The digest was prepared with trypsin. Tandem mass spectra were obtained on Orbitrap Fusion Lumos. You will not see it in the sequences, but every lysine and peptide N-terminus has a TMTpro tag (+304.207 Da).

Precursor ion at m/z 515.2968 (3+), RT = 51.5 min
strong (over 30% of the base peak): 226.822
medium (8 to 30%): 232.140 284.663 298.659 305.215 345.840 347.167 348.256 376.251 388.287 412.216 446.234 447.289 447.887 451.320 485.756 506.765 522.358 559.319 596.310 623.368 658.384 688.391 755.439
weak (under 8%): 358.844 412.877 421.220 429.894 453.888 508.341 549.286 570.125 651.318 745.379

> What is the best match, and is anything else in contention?
AAPSGTPVLVN[Deamidated]GR
Confidence: 0.99

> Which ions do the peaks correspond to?
232.140 is y2 | 305.215 is intact tag | 347.167 is y3 | 348.256 is a1 | 376.251 is b1 | 446.234 is y4 | 447.289 is b2 | 559.319 is y5 | 658.384 is y6 | 688.391 is b5 | 755.439 is y7

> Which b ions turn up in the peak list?
b1, b2 and b5.

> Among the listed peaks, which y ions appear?
y2, y3, y4, y5, y6 and y7.